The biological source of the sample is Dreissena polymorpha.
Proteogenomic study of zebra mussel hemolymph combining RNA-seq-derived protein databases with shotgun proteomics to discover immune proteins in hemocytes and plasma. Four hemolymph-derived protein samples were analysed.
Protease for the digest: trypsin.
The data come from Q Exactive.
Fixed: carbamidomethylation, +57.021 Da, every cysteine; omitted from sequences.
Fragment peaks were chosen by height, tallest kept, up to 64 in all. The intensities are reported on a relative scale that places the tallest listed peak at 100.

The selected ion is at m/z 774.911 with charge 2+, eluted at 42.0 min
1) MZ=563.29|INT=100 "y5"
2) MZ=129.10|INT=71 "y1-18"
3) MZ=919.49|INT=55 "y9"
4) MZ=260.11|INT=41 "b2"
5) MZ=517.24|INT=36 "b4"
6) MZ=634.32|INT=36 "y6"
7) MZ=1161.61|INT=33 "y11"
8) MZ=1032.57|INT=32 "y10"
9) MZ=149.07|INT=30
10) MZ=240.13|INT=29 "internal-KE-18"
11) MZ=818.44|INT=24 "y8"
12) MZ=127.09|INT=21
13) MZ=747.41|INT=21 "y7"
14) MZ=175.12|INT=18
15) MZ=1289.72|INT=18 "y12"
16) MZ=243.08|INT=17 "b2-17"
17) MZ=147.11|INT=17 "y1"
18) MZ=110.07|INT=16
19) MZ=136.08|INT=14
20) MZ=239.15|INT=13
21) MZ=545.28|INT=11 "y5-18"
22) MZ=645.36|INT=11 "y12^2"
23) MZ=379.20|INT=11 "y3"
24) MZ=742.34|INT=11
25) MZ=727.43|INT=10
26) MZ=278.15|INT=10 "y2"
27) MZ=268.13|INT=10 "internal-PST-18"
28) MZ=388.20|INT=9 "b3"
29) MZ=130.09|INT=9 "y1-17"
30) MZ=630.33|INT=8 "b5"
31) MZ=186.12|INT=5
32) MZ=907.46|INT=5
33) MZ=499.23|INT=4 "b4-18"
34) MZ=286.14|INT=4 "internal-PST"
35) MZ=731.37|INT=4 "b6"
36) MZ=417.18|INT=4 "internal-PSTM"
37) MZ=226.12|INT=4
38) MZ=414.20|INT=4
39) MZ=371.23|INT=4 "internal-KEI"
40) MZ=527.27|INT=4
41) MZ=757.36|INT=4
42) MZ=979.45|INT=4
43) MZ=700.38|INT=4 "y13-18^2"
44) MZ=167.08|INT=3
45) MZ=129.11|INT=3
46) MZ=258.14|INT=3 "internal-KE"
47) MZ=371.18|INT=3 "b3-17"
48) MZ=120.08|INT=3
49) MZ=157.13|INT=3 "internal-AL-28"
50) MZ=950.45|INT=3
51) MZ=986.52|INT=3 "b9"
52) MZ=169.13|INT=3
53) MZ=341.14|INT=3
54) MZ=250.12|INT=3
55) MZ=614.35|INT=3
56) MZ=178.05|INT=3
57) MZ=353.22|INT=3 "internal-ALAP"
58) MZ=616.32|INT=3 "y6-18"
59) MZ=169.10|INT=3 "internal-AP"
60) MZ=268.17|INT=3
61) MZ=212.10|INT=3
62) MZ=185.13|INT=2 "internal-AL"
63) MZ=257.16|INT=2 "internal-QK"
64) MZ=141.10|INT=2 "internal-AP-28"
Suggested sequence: MQKEITALAPSTMK (almost certain, 99%)
Monoisotopic mass: 1547.8051 Da
Residues the ladder does not order: M1-Q2, P10-S11